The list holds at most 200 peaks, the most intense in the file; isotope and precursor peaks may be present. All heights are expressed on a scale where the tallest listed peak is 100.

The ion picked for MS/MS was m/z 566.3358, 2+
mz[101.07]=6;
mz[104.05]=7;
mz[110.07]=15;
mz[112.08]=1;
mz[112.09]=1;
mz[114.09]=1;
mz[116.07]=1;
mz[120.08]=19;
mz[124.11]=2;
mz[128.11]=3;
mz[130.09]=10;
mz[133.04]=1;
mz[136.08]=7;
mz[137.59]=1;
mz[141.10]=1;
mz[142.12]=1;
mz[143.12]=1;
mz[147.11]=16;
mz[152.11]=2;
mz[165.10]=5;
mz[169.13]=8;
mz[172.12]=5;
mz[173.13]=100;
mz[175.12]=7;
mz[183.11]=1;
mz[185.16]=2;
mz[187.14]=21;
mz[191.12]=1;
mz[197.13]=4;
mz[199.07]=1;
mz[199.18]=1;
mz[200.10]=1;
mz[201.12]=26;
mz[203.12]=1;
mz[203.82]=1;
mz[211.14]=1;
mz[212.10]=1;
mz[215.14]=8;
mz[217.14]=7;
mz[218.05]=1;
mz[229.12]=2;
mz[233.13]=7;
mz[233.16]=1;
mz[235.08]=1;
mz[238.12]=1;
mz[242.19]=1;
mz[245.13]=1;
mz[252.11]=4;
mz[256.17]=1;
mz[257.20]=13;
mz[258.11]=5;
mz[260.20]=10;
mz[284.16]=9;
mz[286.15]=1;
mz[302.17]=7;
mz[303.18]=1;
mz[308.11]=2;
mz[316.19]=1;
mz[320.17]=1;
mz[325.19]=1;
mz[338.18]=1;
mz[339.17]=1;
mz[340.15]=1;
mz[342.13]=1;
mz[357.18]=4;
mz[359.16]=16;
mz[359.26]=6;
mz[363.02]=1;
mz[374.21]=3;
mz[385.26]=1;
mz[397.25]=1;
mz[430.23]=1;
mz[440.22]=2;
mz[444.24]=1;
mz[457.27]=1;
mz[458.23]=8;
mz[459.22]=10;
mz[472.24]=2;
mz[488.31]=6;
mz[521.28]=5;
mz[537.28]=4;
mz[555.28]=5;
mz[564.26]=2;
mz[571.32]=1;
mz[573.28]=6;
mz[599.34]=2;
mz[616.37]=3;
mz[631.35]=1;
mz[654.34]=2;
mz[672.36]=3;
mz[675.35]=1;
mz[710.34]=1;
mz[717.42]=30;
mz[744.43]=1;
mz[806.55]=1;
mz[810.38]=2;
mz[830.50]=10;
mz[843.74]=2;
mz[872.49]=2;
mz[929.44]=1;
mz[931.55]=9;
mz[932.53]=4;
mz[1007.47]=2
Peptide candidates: {"SLTLTQEVIK": "99%"}
PTMs: none; Calculated mass: 1130.6547 Da; Share of listed intensity explained: 61%; Protein: Signal peptide peptidase SppA (sppA, S5ZZ90)
What each peak is: imm. Q (101.07); y1-NH3+ (130.09); y1+ (147.11); a2+ (173.13); b2-H2O+ (183.11); int(LT-CO) (187.14); int(LT-H2O) (197.13); b2+ (201.12); int(LT) (215.14); int(EV) (229.12); y2-H2O+ (242.19); int(QE) (258.11); y2+ (260.20); b3-H2O+ (284.16); b3+ (302.17); b3+ isotope (303.18); int(TLT) (316.19); int(QEV) (357.18); int(TQE) (359.16); y3+ (359.26); b4-H2O+ (397.25); int(TLTQ) (444.24); y8-H2O++ (457.27); int(TQEV) (458.23); int(LTQE) (472.24); y4+ (488.31); y5-NH3+ (599.34); y5+ (616.37); y6+ (717.42); y7+ (830.50); y8+ (931.55)

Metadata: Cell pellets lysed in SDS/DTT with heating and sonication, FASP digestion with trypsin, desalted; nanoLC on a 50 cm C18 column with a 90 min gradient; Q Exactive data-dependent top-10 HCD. Sample details: organism: Treponema pedis; material: cell pellet. Digestion protease: trypsin. Spectra from Q Exactive.